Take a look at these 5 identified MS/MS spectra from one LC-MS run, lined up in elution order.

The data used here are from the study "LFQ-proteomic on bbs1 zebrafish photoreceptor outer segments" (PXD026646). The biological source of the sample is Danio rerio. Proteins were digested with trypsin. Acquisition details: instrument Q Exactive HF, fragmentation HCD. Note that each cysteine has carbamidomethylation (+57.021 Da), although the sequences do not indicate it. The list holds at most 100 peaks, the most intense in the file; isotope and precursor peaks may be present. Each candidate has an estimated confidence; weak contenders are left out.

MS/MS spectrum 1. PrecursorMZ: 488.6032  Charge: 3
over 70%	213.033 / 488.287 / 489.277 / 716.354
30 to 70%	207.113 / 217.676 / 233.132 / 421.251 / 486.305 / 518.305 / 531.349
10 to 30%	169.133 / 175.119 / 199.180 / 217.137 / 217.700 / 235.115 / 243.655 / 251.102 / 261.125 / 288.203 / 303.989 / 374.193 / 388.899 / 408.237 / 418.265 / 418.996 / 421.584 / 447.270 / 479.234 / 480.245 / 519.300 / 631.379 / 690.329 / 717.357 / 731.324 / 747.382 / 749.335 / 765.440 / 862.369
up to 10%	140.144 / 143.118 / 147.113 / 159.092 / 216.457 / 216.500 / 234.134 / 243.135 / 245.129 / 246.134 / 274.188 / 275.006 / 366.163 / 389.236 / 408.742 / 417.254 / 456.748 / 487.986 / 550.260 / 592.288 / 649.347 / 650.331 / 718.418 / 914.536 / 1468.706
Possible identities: {"SDPHIVPSITNKR": "90%"}
Matched intensity: 17% | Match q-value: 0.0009 | Species: Danio rerio
Peak identities: 175.119 y1, 388.899 y10^3+, 389.236 y10^3+ 13C, 408.237 y7^2+, 408.742 y7^2+ 13C, 417.254 y3, 421.251 y11^3+, 421.584 y11^3+ 13C, 518.305 y4, 550.260 b5, 631.379 y5, 718.418 y6, 914.536 y8

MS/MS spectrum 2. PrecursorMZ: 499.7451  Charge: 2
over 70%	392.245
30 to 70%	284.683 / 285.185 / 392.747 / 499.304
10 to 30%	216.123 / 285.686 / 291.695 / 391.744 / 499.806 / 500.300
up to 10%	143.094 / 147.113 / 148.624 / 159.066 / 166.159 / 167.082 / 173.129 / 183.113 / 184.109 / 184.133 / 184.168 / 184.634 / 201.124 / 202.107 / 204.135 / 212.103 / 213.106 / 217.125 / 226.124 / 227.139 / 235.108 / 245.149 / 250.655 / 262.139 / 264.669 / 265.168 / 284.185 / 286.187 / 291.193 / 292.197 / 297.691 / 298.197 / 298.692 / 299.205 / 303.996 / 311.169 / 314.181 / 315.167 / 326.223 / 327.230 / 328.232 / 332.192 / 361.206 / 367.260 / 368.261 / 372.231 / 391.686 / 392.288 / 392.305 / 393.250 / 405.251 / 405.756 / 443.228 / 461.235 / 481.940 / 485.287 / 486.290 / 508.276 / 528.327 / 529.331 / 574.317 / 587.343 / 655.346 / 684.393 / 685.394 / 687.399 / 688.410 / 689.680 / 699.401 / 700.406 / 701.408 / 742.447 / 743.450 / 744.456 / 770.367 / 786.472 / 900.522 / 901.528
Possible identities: {"EVDFFVDK": "90%"}
Matched intensity: 3% | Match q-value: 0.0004 | Species: Danio rerio
Peak identities: 147.113 y1, 201.124 a2, 262.139 y2, 361.206 y3, 508.276 y4, 655.346 y5, 770.367 y6

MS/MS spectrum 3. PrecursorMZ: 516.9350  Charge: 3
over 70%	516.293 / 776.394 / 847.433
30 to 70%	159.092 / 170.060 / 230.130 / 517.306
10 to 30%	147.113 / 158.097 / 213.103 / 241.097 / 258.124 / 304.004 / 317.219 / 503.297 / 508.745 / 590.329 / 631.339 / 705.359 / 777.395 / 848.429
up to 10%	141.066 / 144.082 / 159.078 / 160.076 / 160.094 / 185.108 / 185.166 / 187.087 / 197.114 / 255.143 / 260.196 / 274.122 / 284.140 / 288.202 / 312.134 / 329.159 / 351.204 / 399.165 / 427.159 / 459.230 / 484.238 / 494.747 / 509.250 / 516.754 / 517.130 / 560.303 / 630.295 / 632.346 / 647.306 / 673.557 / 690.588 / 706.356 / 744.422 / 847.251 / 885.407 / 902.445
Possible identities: {"SAPATVDYLANADLK": "90%"}
Matched intensity: 7% | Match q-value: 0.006 | Species: Danio rerio
Peak identities: 141.066 b2-H2O, 147.113 y1, 159.078 b2, 260.196 y2, 560.303 y5, 631.339 y6, 632.346 y6 13C, 744.422 y7
Probable co-eluting peptide: WAADSWGLK, 2+, precursor 517.26. Ions: 258.124 b2, 317.219 y3, 329.159 b3, 503.297 y4, 590.329 y5, 705.359 y6, 776.394 y7, 847.433 y8

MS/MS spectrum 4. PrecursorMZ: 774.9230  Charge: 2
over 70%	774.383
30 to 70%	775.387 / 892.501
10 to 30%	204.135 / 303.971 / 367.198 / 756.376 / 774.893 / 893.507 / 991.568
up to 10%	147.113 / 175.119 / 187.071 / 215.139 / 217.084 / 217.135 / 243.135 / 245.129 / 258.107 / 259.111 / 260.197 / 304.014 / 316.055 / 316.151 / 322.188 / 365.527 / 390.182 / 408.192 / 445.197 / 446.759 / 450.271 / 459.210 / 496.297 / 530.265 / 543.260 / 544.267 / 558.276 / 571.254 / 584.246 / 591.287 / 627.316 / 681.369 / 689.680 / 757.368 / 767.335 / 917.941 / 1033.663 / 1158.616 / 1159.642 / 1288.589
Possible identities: {"LESEVVPALDHALR": "90%"}
Matched intensity: 28% | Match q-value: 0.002 | Species: Danio rerio
Peak identities: 175.119 y1, 215.139 a2, 243.135 b2, 316.151 int SEV, 322.188 int HAL, 445.197 int ESEV, 446.759 y8^2+, 459.210 b4, 496.297 y4, 558.276 b5, 892.501 y8, 893.507 y8 13C, 991.568 y9

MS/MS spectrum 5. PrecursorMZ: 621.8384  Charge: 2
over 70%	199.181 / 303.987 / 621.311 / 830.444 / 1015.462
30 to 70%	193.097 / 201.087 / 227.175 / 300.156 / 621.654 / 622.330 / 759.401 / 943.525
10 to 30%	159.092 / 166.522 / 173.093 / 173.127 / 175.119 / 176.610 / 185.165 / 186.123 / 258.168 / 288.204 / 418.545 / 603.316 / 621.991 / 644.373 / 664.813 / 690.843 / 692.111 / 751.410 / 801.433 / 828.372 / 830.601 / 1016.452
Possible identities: {"EAVLADIQDLR": "99%"}
Matched intensity: 28% | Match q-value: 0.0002 | Species: Danio rerio
Peak identities: 173.093 a2, 175.119 y1, 201.087 b2, 288.204 y2, 300.156 b3, 644.373 y5, 759.401 y6, 830.444 y7, 943.525 y8